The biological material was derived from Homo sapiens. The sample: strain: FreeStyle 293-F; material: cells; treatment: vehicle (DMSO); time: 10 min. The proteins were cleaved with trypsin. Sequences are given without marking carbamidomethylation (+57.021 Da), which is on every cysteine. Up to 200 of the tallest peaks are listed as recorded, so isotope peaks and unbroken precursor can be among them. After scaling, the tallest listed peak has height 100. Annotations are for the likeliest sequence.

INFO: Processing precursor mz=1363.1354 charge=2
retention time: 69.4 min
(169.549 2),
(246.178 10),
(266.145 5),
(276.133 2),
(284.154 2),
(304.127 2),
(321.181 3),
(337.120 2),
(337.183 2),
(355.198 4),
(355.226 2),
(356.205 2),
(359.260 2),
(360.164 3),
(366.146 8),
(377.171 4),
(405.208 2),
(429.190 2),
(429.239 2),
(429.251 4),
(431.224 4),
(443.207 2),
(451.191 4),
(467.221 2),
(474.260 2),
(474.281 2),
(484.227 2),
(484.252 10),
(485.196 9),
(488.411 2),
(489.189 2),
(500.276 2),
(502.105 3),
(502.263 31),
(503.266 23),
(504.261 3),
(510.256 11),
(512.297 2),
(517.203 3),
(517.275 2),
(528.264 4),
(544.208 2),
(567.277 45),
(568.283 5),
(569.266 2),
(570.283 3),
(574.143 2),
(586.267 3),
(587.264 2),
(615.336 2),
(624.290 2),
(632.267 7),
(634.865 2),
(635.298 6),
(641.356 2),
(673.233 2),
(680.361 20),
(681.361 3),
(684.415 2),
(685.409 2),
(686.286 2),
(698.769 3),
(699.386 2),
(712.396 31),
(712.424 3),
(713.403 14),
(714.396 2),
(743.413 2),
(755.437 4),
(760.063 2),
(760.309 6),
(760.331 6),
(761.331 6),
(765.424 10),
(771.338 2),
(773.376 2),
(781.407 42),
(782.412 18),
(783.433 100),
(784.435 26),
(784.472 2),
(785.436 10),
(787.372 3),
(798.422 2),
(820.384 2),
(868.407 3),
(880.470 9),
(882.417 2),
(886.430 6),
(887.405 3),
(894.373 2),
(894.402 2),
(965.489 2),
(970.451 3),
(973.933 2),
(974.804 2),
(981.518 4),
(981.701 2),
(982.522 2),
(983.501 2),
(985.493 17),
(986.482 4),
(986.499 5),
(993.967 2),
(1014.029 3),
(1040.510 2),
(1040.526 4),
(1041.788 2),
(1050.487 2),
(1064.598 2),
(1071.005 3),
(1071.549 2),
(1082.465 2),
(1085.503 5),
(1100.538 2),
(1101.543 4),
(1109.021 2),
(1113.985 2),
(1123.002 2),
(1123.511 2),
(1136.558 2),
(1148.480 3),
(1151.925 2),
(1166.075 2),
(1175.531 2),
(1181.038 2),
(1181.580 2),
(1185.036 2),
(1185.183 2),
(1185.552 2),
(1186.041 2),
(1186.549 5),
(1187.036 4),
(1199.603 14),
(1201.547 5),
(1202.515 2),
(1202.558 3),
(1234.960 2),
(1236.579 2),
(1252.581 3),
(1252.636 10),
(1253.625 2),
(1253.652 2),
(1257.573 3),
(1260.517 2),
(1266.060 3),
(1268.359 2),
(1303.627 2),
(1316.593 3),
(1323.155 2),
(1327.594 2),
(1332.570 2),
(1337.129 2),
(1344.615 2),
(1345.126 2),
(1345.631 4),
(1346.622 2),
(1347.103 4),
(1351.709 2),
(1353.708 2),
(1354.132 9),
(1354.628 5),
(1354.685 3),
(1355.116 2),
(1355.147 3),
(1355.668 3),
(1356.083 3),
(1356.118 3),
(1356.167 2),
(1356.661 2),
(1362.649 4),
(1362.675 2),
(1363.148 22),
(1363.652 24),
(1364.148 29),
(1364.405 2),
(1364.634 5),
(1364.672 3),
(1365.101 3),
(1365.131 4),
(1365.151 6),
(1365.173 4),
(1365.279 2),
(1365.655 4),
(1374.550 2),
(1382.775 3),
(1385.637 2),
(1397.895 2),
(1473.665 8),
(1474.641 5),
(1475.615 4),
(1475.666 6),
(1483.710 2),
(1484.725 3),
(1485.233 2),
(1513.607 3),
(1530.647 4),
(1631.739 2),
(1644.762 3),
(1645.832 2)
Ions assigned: no ion series assigned
First choice: unidentified